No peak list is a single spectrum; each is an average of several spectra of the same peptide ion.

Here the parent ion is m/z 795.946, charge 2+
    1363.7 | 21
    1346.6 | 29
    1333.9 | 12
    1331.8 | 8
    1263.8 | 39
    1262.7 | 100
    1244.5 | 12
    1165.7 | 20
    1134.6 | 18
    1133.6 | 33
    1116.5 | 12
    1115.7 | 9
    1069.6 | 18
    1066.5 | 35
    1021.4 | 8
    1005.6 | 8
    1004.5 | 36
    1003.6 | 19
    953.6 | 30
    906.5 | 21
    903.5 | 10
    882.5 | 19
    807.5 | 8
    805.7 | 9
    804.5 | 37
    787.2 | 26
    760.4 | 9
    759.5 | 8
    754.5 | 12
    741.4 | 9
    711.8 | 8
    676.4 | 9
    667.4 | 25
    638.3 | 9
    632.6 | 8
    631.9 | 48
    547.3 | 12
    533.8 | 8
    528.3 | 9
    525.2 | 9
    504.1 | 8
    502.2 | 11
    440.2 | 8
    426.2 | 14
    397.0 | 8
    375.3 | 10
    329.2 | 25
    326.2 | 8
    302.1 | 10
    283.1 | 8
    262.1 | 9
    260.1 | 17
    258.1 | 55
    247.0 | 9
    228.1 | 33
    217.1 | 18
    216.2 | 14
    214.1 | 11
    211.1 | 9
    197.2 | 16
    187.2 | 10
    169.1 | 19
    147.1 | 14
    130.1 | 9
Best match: SGIAPVLAGAHLEDLK (high)
Mods: none; Share of listed intensity explained: 51%; Bonds covered: 11 of 15; Organism: Escherichia coli; Residues the ladder does not order: S1-I3, G9-A10, H11-L12
Ion assignments:
y1-NH3	130.1
y1	147.1
b3	258.1
y2	260.1
b4	329.2
y3	375.3
b5	426.2
y4	504.1
b6	525.2
y10(2+)	533.8
y12(2+)	631.9
b7	638.3
y13(2+)	667.4
y6	754.5
precursor-H2O(2+)	787.2
y7-H2O	807.5
y8	882.5
y9	953.6
y10	1066.5
b12-H2O	1069.6
y11	1165.7
y12	1262.7
y12+i	1263.8
b14	1331.8
y13	1333.9

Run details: Sample organism: Escherichia coli. Frag. method: HCD. Fragment masses are of low resolution, good to about 0.5 m/z.